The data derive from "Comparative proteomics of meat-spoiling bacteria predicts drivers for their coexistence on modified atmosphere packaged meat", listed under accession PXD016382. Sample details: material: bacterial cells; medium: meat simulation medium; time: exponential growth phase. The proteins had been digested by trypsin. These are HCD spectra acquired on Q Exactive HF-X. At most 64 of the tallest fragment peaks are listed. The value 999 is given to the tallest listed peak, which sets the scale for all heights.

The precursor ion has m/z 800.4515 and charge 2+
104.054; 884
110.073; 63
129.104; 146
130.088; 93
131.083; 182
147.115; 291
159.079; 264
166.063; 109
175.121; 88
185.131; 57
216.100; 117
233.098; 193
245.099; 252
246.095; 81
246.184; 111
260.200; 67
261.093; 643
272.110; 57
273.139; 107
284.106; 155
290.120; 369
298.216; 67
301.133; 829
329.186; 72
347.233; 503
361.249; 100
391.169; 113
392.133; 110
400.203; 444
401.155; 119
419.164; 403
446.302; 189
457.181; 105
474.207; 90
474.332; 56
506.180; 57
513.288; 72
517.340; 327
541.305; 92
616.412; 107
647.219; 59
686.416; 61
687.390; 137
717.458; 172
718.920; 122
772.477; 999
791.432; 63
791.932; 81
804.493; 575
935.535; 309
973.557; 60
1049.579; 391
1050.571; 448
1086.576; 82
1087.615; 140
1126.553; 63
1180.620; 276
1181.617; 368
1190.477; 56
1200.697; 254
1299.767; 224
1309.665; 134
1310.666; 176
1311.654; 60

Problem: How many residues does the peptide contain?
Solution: The peptide is 13 residues long.

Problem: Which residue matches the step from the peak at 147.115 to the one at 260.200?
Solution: A residue mass of 113.084, that of leucine or isoleucine (L/I), matches the observed gap of 113.085.

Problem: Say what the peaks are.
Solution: 110.073: imm(H); 129.104: y1-H2O; 130.088: y1-NH3; 147.115: y1; 260.200: y2; 273.139: a2; 301.133: b2; 361.249: y3; 400.203: b3; 474.332: y4; 513.288: b4; 718.920: y12++; 791.932: precursor-NH3++; 1087.615: y9; 1200.697: y10; 1299.767: y11

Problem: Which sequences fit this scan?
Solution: YHVLNEQELLTLK (high, 99%)
Further peaks fit a co-eluting peptide: SAMEMNMSTVAVTVK, charge 2, m/z 799.89; its peaks: 159.079: b2; 246.184: y2; 290.120: b3; 347.233: y3; 419.164: b4; 446.302: y4; 517.340: y5; 616.412: y6; 717.458: y7; 804.493: y8; 935.535: y9; 1049.579: y10; 1180.620: y11; 1309.665: y12